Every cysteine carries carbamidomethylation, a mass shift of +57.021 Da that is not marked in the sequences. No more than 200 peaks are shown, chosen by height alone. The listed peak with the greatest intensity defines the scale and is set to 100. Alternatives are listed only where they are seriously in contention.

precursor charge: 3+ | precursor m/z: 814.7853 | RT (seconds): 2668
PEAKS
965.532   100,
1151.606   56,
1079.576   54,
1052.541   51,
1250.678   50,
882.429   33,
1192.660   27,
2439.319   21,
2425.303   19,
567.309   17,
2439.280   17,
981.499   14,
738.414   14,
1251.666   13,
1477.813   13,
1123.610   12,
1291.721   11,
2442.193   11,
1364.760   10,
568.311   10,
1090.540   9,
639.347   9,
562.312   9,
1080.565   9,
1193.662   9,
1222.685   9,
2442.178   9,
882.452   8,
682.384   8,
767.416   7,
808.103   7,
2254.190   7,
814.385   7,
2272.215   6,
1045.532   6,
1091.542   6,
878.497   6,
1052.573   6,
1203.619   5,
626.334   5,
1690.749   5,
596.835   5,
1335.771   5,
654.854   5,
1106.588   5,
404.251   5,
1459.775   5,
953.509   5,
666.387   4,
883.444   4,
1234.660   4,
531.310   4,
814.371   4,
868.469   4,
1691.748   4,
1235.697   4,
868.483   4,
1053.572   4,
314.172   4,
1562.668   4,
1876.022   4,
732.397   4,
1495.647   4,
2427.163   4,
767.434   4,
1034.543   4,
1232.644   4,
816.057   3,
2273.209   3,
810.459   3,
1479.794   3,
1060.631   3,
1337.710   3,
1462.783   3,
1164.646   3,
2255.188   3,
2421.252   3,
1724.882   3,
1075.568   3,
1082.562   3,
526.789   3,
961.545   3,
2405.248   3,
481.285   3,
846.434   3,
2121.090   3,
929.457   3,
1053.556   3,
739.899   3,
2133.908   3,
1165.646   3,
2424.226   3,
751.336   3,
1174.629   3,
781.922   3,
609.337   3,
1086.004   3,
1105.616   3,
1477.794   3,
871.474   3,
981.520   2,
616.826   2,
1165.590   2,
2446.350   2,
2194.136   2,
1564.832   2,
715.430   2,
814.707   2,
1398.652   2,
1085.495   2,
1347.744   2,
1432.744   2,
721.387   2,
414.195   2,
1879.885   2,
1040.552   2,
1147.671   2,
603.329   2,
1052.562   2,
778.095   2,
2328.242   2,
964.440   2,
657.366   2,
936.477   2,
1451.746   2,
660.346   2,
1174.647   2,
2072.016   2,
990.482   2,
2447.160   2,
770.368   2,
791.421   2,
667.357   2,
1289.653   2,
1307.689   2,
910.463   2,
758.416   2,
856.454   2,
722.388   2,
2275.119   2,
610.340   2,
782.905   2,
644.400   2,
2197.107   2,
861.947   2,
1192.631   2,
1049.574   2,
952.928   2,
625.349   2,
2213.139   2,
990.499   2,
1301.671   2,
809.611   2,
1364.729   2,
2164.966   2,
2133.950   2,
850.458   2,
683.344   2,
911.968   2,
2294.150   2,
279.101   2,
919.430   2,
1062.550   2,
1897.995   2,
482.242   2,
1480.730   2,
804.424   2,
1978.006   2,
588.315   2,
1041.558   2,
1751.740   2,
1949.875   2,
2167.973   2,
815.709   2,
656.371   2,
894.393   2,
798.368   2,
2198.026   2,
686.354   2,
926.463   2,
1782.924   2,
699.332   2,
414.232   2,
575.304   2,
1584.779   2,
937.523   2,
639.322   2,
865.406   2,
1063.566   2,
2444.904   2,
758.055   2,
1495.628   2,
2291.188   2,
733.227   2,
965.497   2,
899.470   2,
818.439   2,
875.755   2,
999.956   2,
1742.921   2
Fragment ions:
- y9, 965.532
- b11, 1151.606
- y10, 1079.576
- b10, 1052.541
- b12, 1250.678
- y11, 1192.660
- y5, 567.309
- b7, 738.414
- a11, 1123.610
- y12, 1291.721
- internal-PKENV, 568.311
- b6, 639.347
- y11 13C, 1193.662
- a12, 1222.685
- b13^2, 682.384
- y21, 2272.215
- y11^2, 596.835
- y4, 404.251
- y6, 666.387
- y8, 868.483
- internal-DVV, 314.172
- b18, 1876.022
- y7, 767.434
- y21 13C, 2273.209
- b14, 1477.794
- b7-NH3, 721.387
- y11-H2O, 1174.647
- b7-NH3 13C, 722.388
- y10-NH3, 1062.550
- y11-NH3^2, 588.315
Sequences that fit:
  GIPKENVAQDVVLNPTTVYGISK (confident)
Monoisotopic mass: 2441.3166 Da | Error: +7.2 ppm | Bonds covered: 13 of 22 | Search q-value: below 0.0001 | Order taken from the database: G1-I2, P3-N6, A8-D10, G20-K23

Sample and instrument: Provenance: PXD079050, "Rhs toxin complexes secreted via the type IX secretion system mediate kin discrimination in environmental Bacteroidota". This one is from Chryseobacterium nematophagum. Sample conditions: material: culture supernatant (secreted proteins); time: overnight culture; extract: TCA precipitation. Protein cleavage by trypsin. Acquisition instrument: timsTOF HT.